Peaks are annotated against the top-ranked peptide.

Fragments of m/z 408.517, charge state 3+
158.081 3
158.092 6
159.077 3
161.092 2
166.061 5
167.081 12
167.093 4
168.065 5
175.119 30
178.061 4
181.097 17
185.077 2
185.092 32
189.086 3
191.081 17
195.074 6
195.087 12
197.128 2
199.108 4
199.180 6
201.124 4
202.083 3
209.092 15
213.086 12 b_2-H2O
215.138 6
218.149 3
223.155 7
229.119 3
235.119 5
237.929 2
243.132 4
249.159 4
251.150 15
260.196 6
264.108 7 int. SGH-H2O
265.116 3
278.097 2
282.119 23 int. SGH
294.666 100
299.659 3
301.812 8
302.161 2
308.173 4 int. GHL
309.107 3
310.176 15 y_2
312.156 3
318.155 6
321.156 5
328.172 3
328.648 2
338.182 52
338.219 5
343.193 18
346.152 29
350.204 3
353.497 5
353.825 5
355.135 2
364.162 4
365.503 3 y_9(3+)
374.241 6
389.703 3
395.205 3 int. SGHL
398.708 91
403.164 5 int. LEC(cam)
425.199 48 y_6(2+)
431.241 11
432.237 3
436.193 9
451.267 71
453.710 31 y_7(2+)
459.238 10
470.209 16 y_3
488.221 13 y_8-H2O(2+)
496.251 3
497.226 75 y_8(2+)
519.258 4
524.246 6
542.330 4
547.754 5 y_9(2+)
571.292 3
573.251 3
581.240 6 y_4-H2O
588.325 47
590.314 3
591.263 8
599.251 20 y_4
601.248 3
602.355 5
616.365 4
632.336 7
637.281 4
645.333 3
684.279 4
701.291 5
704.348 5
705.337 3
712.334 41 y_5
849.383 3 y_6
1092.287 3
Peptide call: ETSGHLEC(cam)YK
Probability: 99%
Molecular formula: C51H78N14O19S | Monoisotopic mass: 1222.5288 Da | Matched intensity: 28% | Source protein: Threonine--tRNA ligase (thrS, O67583) | Location: 306-315 | Organism: Aquifex aeolicus | Stretches of unproven order: Y9-K10

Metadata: The sample was taken from Aquifex aeolicus. Proteolysis was carried out with trypsin. The spectra come from Q Exactive, and fragmentation was by HCD.